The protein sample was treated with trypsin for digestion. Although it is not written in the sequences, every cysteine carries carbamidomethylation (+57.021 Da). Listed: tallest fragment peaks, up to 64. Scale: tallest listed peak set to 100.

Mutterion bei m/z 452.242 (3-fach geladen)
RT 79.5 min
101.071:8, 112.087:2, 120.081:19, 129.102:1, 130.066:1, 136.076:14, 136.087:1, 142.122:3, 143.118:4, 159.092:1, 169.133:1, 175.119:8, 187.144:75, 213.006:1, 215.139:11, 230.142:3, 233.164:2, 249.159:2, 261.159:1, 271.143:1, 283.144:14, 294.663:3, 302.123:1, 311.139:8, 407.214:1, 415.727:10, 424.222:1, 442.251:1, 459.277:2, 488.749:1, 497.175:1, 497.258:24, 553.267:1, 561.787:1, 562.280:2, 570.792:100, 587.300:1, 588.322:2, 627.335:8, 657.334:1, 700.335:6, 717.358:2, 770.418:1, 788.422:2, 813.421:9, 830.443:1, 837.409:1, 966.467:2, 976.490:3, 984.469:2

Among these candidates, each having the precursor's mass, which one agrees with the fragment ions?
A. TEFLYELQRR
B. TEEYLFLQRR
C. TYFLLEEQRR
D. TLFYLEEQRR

D fits best. The b and y ion matches total 4 for A, 4 for B, 9 for C and 12 for D.

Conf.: 99%
Ion assignments:
101.071  immonium Q
112.087  immonium R-NH3
120.081  immonium F
136.076  immonium Y
175.119  y1
187.144  a2
215.139  b2
230.142  y3++
233.164  internal LF-CO
261.159  internal LF
283.144  internal FY-CO
294.663  y4++
311.139  internal FY
407.214  y6-NH3++
415.727  y6++
424.222  internal LFY
442.251  y3-NH3
459.277  y3
488.749  y7-NH3++
497.258  y7++
553.267  internal FYLE
561.787  y8-H2O++
562.280  y8-NH3++
570.792  y8++
588.322  y4
627.335  y9++
700.335  y5-NH3
717.358  y5
813.421  y6-NH3
830.443  y6
976.490  y7-NH3